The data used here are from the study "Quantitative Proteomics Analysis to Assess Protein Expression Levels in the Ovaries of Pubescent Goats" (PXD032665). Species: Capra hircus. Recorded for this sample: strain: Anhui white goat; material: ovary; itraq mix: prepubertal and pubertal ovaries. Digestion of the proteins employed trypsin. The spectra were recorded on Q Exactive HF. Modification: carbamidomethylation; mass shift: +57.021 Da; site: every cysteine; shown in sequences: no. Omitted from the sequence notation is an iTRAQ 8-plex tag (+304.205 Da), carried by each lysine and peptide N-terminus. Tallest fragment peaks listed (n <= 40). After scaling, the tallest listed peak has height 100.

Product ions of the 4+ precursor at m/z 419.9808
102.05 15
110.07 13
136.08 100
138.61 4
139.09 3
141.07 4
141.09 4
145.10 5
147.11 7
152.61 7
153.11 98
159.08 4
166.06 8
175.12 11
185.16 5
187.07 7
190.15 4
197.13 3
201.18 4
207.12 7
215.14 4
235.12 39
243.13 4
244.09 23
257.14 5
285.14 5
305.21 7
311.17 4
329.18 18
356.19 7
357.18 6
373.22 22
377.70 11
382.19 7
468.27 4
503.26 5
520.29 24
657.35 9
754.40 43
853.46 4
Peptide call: YGGELVPHFPTR
P(correct): 0.99
Modifications: only the fixed ones; Elemental formula: C71[13C]7H117N20[15N]O20; Calculated monoisotopic mass: 1675.8989 Da; Share of listed intensity explained: 71%; Bond coverage: 7 of 11; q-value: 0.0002; Observed mass: 1675.894 Da; Order not fixed by the main ion series: G2-L5, P10-T11
Annotation:
136.08,Y immonium
754.40,y6+
235.12,int PH
520.29,y4+
244.09,int GGE
373.22,y3+
329.18,y5++
102.05,E immonium
110.07,H immonium
377.70,y6++
175.12,y1+
657.35,y5+
356.19,y3-NH3+
382.19,int PHF
207.12,int PH-CO
187.07,int GE
357.18,int GGEL
503.26,y4-NH3+
257.14,int HF-CO
285.14,int HF
159.08,int GE-CO
215.14,int EL-CO
853.46,y7+
243.13,int EL
468.27,b1+
197.13,int VP